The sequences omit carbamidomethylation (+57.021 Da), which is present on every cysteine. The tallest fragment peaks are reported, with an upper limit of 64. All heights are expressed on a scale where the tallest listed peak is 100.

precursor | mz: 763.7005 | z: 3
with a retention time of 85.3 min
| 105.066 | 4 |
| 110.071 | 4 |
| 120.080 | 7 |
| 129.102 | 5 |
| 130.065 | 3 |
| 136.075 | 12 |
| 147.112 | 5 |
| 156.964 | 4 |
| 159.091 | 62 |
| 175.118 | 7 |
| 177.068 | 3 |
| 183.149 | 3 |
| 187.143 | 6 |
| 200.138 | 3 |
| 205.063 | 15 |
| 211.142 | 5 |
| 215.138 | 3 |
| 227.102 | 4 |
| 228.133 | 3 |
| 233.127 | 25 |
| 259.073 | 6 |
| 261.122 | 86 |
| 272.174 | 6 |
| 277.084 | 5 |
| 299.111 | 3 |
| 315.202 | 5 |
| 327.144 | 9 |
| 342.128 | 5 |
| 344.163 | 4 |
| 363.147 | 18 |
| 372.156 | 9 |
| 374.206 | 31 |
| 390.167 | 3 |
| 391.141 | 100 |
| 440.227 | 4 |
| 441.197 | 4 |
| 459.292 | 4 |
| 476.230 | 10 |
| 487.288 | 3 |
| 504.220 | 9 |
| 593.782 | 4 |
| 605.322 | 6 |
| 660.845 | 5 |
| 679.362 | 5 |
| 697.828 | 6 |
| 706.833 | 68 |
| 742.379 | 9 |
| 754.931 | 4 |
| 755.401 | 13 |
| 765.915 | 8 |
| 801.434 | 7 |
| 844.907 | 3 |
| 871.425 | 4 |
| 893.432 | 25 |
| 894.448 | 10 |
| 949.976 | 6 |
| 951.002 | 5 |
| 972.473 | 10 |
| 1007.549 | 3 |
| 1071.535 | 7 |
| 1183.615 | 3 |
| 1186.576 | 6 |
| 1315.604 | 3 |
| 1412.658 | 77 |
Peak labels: 175.12 y1; 605.32 y5; 742.38 y6; 871.43 y7; 972.47 y8; 1071.54 y9; 1186.58 y10; 593.78 y10^2; 1315.60 y11; 1412.66 y12; 706.83 y12^2; 844.91 y14^2; 893.43 y15^2; 949.98 y16^2; 205.06 b2; 391.14 b3; 504.22 b4; 697.83 y12-H2O^2; 327.14 b3-CH4SO; 440.23 b4-CH4SO; 177.07 a2; 363.15 a3; 476.23 a4; 183.15 internal IP-CO; 211.14 internal IP; 227.10 internal PE; 233.13 internal PY-CO; 261.12 internal PY; 342.13 internal PED; 374.21 internal IPY; 441.20 internal PEDV; 487.29 internal IPYI; 110.07 immonium H; 136.08 immonium Y; 159.09 immonium W
Candidate: M[+15.9949]GWIPYIPEDVTEHTSLER (prob. 99%)
Modifications: oxidation on M1
Chemical formula: C102H153N25O33S
Calculated mass: 2288.0783 Da
Matched intensity: 81%
Bond coverage: 13 of 18
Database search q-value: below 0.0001
Protein's organism: Marchantia polymorpha
Stretches of unproven order: M1-G2, Y6-I7, T15-E18

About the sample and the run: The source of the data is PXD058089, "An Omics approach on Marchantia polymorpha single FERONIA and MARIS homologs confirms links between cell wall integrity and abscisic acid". Sample origin: Marchantia polymorpha. Recorded for this sample: run type: fraction series; material: thallus with rhizoids; pooled conditions: Tak-1, Tak-2, Mpfer-1, Mpmri-1; extract: strong cation exchange fractionation; fraction: SCX fraction 8. The proteins were cleaved with trypsin. Instrument = Q Exactive Plus; fragmentation = HCD.